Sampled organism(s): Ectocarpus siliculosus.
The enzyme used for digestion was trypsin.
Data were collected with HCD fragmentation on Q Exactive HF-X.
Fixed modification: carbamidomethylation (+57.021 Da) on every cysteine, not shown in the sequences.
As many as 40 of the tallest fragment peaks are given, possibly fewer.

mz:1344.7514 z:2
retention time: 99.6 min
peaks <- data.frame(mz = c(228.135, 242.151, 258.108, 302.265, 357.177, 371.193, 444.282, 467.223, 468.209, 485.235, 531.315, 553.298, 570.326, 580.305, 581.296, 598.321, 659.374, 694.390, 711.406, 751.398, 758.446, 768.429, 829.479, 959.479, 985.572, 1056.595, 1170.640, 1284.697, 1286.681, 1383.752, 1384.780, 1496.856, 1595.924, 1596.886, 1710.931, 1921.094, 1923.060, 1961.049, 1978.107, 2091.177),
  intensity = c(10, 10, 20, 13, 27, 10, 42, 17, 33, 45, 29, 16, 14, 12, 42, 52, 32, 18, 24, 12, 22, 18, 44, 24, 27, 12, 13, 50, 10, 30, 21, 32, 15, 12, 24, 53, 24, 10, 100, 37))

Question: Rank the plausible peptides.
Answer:
* QVEQILGPIDVLVNNAGVAVQSPSLK (high, 99%)

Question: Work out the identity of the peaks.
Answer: y4 at 444.282 | y5 at 531.315 | y6 at 659.374 | y7 at 758.446 | y8 at 829.479 | y10 at 985.572 | y11 at 1056.595 | y12 at 1170.640 | y13 at 1284.697 | y14 at 1383.752 | y15 at 1496.856 | y16 at 1595.924 | y17 at 1710.931 | y19 at 1921.094 | y20 at 1978.107 | y21 at 2091.177 | b2 at 228.135 | b3 at 357.177 | b4 at 485.235 | b5 at 598.321 | b6 at 711.406 | b7 at 768.429 | y20-17 at 1961.049 | b4-18 at 467.223 | b4-17 at 468.209 | b5-18 at 580.305 | b5-17 at 581.296 | b6-17 at 694.390 | b7-17 at 751.398 | a5 at 570.326 | internal QI at 242.151 | internal EQ at 258.108 | internal EQI at 371.193

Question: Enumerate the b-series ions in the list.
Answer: b2, b3, b4, b5, b6 and b7.

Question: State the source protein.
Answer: 2,3-dihydro-2,3-dihydroxybenzoate dehydrogenase (mxcC, D8LFB6), residues 83 to 108.

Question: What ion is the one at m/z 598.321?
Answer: The ion b5 accounts for m/z 598.321: the first 5 residues (QVEQI), charge 1+.